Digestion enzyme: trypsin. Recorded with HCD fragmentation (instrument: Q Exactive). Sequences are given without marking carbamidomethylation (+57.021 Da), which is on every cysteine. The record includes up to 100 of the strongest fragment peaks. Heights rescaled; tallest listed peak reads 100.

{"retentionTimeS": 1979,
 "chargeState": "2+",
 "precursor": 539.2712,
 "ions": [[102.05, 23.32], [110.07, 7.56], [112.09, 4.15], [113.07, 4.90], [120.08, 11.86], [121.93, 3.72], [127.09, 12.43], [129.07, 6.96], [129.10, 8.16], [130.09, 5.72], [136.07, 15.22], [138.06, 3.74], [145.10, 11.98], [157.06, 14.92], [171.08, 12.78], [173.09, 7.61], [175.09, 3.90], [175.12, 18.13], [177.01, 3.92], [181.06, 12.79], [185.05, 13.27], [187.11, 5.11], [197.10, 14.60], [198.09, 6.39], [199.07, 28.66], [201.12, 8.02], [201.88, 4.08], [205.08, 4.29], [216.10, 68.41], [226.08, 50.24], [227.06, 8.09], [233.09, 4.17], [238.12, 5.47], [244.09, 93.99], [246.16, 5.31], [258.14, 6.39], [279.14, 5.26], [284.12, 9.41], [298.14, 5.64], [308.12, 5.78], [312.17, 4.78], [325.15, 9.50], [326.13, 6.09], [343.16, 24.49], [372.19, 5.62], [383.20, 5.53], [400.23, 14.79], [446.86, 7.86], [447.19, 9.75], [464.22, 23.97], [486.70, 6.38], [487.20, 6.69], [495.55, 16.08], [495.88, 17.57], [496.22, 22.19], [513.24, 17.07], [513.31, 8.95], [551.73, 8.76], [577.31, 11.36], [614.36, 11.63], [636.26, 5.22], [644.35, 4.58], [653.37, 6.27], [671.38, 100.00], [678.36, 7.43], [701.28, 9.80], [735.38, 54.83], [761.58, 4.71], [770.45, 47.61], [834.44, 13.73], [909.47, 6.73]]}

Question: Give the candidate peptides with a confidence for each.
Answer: NEVGTIAM[Oxidation]AR [99%]

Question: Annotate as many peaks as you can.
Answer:
| m/z | ion |
|---|---|
| 175.12 | y1 |
| 246.16 | y2 |
| 464.22 | y4 |
| 577.31 | y5 |
| 678.36 | y6 |
| 735.38 | y7 |
| 834.44 | y8 |
| 244.09 | b2 |
| 343.16 | b3 |
| 400.23 | y4-CH4SO |
| 447.19 | y4-NH3 |
| 513.31 | y5-CH4SO |
| 614.36 | y6-CH4SO |
| 671.38 | y7-CH4SO |
| 770.45 | y8-CH4SO |
| 226.08 | b2-H2O |
| 227.06 | b2-NH3 |
| 325.15 | b3-H2O |
| 326.13 | b3-NH3 |
| 216.10 | a2 |
| 258.14 | internal VGT |
| 102.05 | immonium E |
| 112.09 | immonium R-NH3 |

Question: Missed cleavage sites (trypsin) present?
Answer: No site was missed.

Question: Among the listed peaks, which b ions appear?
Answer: b2 and b3.